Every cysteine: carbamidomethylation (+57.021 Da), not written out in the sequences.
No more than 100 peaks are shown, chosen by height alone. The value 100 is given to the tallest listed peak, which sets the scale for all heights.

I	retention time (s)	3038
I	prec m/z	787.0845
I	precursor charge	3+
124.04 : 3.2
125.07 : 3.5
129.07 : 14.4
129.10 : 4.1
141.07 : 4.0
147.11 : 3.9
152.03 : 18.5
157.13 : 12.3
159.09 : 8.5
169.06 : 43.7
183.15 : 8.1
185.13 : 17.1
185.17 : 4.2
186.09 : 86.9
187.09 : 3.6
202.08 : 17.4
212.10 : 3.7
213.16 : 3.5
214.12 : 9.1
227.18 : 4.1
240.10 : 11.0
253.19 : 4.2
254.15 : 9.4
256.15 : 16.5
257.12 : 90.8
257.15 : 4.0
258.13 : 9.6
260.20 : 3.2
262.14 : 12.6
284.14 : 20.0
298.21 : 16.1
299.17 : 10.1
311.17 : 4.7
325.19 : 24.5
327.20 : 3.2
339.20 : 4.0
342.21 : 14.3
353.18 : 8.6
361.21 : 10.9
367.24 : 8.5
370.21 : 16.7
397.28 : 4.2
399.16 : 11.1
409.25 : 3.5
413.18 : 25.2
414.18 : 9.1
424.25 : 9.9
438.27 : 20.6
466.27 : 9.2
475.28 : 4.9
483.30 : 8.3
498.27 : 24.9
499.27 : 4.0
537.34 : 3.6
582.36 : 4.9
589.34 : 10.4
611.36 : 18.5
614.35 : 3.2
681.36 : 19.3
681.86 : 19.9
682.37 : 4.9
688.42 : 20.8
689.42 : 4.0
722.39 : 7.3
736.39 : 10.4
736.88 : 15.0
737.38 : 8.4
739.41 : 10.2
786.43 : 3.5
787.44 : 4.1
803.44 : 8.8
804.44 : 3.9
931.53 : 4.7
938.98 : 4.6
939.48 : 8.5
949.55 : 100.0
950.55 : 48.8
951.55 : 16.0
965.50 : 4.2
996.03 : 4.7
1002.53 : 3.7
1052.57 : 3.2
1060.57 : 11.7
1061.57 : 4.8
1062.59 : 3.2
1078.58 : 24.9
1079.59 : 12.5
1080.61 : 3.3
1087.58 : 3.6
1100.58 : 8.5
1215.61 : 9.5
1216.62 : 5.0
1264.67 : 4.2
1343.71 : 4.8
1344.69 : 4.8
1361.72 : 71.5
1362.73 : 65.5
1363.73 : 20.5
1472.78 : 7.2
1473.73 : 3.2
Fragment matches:
147.11  y(1)
262.14  y(2)
361.21  y(3)
498.27  y(4)
611.36  y(5)
739.41  y(6)
949.55  y(8)
475.28  y(8)(2+)
1078.58  y(9)
1264.67  y(10)
1361.72  y(11)
681.36  y(11)(2+)
938.98  y(16)(2+)
1087.58  y(19)(2+)
186.09  b(2)
257.12  b(3)
370.21  b(4)
483.30  b(5)
582.36  b(6)
129.10  y(1)-H2O
722.39  y(6)-NH3
931.53  y(8)-H2O
1060.57  y(9)-H2O
1343.71  y(11)-H2O
1344.69  y(11)-NH3
736.39  y(12)-H2O(2+)
736.88  y(12)-NH3(2+)
169.06  b(2)-NH3
240.10  b(3)-NH3
353.18  b(4)-NH3
466.27  b(5)-NH3
342.21  a(4)
157.13  internal AL-CO
185.13  internal AL
185.17  internal LV-CO
202.08  internal NS
213.16  internal LV
214.12  internal VN
227.18  internal LL
256.15  internal PW-CO
284.14  internal PW
298.21  internal ALL
327.20  internal LVN
339.20  internal PLQ
397.28  internal ALLV
413.18  internal PWE
589.34  internal PLQLH
688.42  internal PLQLHV
159.09  immonium W
187.09  b(2) M+1
257.15  internal PW-CO M+1
258.13  b(3) M+1
414.18  internal PWE M+1
499.27  y(4) M+1
681.86  y(11)(2+) M+1
682.37  y(11)(2+) M+2
689.42  internal PLQLHV M+1
737.38  y(12)-NH3(2+) M+1
939.48  y(16)(2+) M+1
950.55  y(8) M+1
951.55  y(8) M+2
1061.57  y(9)-H2O M+1
1079.59  y(9) M+1
1362.73  y(11) M+1
1363.73  y(11) M+2
Sequence: GQALLVNSSQPWEPLQLHVDK (confidence 99%)
Mass error: -0.6 ppm
Protein match: Erythropoietin (EPO, P01588)
Protein positions: 104-124
Order taken from the database: G1-Q2, N7-Q10, P14-L15

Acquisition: This sample is of Homo sapiens origin. Digestion of the proteins employed trypsin. The method of fragmentation was HCD.